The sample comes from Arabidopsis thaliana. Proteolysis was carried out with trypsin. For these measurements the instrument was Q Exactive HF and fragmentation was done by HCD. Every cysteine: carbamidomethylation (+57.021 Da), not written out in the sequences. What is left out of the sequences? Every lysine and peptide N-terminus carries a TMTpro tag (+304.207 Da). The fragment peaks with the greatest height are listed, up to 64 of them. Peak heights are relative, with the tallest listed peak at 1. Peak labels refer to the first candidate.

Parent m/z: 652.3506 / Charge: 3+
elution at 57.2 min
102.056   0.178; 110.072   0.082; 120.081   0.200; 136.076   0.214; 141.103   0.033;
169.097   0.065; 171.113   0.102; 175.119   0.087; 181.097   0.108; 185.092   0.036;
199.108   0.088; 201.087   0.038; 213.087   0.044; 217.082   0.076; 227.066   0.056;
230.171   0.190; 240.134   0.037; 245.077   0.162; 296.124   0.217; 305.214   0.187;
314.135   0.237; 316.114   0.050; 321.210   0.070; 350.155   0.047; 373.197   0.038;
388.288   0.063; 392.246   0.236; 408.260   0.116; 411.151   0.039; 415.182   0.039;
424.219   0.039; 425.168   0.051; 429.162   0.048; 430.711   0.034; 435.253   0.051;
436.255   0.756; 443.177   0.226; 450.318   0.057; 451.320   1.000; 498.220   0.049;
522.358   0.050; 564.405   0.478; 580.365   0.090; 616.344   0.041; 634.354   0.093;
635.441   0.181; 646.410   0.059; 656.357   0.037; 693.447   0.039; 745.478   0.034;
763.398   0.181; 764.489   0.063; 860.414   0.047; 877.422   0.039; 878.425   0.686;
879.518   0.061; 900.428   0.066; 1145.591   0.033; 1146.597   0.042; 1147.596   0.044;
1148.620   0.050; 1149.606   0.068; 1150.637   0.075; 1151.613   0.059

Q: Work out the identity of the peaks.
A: 451.320 y1+; 564.405 y2+; 635.441 y3+; 764.489 y4+; 879.518 y5+; 436.255 b1+; 634.354 b3+; 763.398 b4+; 878.425 b5+; 616.344 b3-H2O+; 860.414 b5-H2O+; 408.260 a1+; 171.113 internal-PT-CO; 181.097 internal-PT-H2O; 185.092 internal-DP-CO; 199.108 internal-PT; 201.087 internal-EA; 213.087 internal-DP; 217.082 internal-TD; 227.066 internal-ED-H2O; 245.077 internal-ED; 296.124 internal-DPT-H2O; 314.135 internal-DPT; 316.114 internal-DEA; 429.162 internal-DPTD; 443.177 internal-PTED; 102.056 immonium E; 305.214 whole tag

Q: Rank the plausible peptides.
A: MPTEDPTDEALK
Confidence: very high, 99%
Close rivals: none found